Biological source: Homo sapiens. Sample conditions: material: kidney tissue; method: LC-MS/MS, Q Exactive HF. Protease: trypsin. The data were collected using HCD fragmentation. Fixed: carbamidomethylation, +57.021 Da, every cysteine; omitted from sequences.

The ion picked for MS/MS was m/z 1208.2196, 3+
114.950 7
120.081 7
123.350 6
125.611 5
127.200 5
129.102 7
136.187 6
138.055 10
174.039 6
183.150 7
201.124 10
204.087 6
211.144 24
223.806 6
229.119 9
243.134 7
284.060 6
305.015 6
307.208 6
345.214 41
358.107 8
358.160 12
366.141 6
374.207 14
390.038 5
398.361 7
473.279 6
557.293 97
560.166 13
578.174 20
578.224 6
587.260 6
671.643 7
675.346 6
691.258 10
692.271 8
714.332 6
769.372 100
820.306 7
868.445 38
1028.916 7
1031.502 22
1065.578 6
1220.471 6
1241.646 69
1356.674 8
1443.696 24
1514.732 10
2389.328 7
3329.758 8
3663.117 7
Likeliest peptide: EMDSDIETMQQTIEDLEVASDPLYVPDPDPTK via the M+1 peak, 90%
Formula: C154H241N35O61S2; Monoisotopic mass: 3620.6274 Da; Intensity explained: 76%; Bond coverage: 12 of 31; Neutral mass: 3621.637 Da (M+1 peak); Residues whose order the peaks leave open: E1-D5, T8-V18, P22-L23, P26-D27, P28-D29, P30-K32
Identified fragments: 129.102: y(1)-H2O | 183.150: int. PL-CO | 201.124: int. DI-CO | 211.144: int. PL | 229.119: int. DI | 243.134: int. IE | 345.214: y(3) | 358.107: b(3)-H2O | 358.160: int. DIE | 374.207: int. PLY | 473.279: int. PLYV | 557.293: y(5) | 560.166: b(5)-H2O | 578.174: b(5) | 691.258: b(6) | 769.372: y(7) | 820.306: b(7) | 868.445: y(8) | 1031.502: y(9) | 1241.646: y(11) | 1356.674: y(12) | 1443.696: y(13) | 1514.732: y(14)